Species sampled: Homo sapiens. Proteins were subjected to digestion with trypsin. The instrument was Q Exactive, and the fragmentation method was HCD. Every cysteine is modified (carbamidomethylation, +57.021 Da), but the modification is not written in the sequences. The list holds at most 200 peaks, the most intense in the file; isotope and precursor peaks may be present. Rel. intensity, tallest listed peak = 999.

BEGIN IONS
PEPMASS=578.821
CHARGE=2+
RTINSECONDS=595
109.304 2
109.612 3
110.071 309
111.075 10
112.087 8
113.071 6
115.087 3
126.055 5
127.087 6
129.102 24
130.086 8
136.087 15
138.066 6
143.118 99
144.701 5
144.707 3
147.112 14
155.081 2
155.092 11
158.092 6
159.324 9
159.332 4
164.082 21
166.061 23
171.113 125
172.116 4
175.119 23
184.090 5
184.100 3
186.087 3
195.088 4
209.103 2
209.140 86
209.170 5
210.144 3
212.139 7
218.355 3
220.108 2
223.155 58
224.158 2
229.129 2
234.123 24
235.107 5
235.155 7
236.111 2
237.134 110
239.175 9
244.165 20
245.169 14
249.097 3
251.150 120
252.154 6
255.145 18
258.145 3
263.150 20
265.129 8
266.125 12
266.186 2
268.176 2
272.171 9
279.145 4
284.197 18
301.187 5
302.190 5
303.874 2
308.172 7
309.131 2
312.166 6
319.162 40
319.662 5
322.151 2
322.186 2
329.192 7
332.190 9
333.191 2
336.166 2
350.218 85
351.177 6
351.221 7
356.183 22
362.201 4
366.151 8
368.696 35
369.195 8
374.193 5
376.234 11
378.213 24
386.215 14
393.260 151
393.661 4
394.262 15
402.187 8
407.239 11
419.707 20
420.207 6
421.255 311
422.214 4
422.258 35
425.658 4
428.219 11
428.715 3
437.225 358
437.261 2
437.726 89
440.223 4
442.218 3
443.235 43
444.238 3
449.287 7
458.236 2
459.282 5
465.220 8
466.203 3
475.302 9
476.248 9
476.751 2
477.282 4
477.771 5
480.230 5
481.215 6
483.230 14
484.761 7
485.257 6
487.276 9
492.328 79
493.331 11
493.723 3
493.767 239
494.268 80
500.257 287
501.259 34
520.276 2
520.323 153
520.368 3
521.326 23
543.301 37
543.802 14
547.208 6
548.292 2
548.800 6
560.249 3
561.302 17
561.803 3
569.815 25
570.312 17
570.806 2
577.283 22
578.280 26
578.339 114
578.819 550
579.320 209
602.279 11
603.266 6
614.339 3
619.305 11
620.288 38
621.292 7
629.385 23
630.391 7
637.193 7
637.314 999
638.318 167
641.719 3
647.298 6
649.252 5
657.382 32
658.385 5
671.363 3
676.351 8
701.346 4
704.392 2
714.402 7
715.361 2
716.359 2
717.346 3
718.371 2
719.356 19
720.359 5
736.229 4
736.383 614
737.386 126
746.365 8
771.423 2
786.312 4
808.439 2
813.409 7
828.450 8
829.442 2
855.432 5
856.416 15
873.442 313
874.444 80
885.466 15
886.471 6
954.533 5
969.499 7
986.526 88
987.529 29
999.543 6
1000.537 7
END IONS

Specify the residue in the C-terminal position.
Arginine [R].

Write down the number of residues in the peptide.
Its length is 12 residues.

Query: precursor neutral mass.
Result 1155.627 Da; calc: (m/z − 1.00728) × 2.

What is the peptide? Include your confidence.
#1 AVLHVHGGGGPR, probability 0.99

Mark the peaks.
y1 = 175.119, y2 = 272.171, y3 = 329.192, y4 = 386.215, y5 = 443.235, y6 = 500.257, y7 = 637.314, y7++ = 319.162, y8 = 736.383, y8++ = 368.696, y9 = 873.442, y9++ = 437.225, y10 = 986.526, y10++ = 493.767, y11++ = 543.301, b2 = 171.113, b3 = 284.197, b4 = 421.255, b5 = 520.323, b6 = 657.382, b7 = 714.402, b8 = 771.423, b9 = 828.450, b10 = 885.466, y1-NH3 = 158.092, y2-NH3 = 255.145, y3-NH3 = 312.166, y6-NH3 = 483.230, y7-NH3 = 620.288, y8-NH3 = 719.356, y9-NH3 = 856.416, y9-NH3++ = 428.715, y10-NH3 = 969.499, y10-NH3++ = 485.257, b3-H2O = 266.186, a2 = 143.118, a4 = 393.260, a5 = 492.328, a6 = 629.385, prec-H2O++ = 569.815, prec++ = 578.819, internal GP-CO = 127.087, internal GP = 155.081, internal HG = 195.088, internal HV-CO = 209.140, internal LH-CO = 223.155, internal HV = 237.134, internal LH = 251.150, internal HGGG = 309.131, internal VLH = 350.218, internal VHGG = 351.177, internal HVH = 374.193, internal VLHV = 449.287, internal LHVH = 487.276, imm(H) = 110.071, imm(R-NH3) = 112.087, imm(H) isotope = 111.075, b2 isotope = 172.116, internal HV-CO isotope = 210.144, internal LH-CO isotope = 224.158, internal LH isotope = 252.154, y7++ isotope = 319.662, internal VLH isotope = 351.221, y8++ isotope = 369.195, a4 isotope = 394.262, b4 isotope = 422.258, y9++ isotope = 437.726, y5 isotope = 444.238, a5 isotope = 493.331, y10++ isotope = 494.268, y6 isotope = 501.259, b5 isotope = 521.326, y11++ isotope = 543.802, prec-H2O++ isotope = 570.312, prec++ isotope = 579.320, y7-NH3 isotope = 621.292, a6 isotope = 630.391, y7 isotope = 638.318, b6 isotope = 658.385, y8-NH3 isotope = 720.359, y8 isotope = 737.386, y9 isotope = 874.444, b10 isotope = 886.471, y10 isotope = 987.529